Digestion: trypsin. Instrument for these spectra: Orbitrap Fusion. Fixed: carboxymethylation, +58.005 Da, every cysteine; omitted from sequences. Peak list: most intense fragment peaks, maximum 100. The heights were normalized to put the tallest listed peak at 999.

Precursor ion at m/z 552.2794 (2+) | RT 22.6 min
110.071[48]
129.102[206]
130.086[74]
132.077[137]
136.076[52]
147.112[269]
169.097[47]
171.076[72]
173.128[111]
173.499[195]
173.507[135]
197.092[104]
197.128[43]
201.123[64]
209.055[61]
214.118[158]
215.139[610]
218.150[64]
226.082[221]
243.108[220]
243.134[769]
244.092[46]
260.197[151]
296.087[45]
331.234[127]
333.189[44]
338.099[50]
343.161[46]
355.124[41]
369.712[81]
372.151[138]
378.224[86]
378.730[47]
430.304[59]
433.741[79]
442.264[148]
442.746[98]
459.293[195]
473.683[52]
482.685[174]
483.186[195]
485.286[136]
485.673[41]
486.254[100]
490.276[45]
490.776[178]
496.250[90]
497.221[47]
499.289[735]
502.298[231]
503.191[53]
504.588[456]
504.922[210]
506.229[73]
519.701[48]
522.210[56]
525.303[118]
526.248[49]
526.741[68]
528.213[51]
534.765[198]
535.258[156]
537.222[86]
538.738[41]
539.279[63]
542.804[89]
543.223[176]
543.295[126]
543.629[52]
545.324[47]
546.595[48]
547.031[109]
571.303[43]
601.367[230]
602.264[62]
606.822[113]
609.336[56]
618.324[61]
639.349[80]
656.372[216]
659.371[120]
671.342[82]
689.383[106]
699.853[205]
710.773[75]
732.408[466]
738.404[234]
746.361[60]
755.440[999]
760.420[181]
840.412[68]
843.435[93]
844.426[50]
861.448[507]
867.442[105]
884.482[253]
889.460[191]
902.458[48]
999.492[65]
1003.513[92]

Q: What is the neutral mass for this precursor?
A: 1102.544 Da [(m/z − 1.00728) × 2].

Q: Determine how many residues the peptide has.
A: 9 residues in total.

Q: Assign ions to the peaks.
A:
- y(1)-H2O, 129.10
- y(1)-NH3, 130.09
- y(1), 147.11
- b(2)-NH3, 226.08
- b(2), 243.11
- y(2), 260.20
- b(3)-NH3, 355.12
- b(3), 372.15
- y(8)-H2O++, 486.25
- y(4), 502.30
- b(4), 503.19
- y(5), 601.37
- b(5), 602.26
- y(6), 732.41
- y(7)-H2O, 843.44
- y(7)-NH3, 844.43
- y(7), 861.45

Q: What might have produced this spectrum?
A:
  NQEMVNQIK (99%)